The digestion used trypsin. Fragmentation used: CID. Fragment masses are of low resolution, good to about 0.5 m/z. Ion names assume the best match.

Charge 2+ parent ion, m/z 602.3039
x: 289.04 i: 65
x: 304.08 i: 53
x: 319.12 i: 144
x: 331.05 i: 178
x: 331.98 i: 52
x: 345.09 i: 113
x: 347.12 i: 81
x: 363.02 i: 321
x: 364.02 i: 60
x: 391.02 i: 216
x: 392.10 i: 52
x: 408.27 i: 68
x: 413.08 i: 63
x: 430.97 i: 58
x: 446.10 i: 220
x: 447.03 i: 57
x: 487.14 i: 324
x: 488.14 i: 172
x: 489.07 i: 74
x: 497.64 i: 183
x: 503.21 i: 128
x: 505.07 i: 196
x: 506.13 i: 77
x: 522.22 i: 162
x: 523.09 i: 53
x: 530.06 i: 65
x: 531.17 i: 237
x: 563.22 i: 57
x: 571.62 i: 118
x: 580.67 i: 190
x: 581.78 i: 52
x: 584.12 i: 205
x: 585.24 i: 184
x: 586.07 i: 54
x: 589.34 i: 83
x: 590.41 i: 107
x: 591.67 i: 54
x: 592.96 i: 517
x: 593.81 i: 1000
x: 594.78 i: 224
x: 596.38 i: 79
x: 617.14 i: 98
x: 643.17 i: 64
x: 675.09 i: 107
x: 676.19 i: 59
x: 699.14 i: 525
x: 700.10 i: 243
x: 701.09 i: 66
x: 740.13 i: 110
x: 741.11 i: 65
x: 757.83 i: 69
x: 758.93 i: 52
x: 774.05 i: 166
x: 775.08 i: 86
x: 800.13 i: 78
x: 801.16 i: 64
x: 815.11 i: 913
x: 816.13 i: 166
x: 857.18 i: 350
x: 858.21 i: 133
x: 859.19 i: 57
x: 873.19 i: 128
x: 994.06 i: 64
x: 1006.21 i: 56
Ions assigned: 331.05 y3 +PSK | 446.10 y4 +D | 699.14 y7 +PGV | 857.18 y9 +GT | 531.17 y11++ +GF | 347.12 b4 | 505.07 b6 +GT | 873.19 b10 | 487.14 b6-H2O | 319.12 a4 | 584.12 b7-H2O or y6-H2O | 592.96 p-H2O++ | 447.03 y4 13C | 506.13 b6 13C | 700.10 y7 13C | 858.21 y9 13C
Top hit: AAGFGTPGVDPSK (99%)
Precursor error: +0.1 ppm
Matched intensity: 36%
Bond coverage: 5 of 12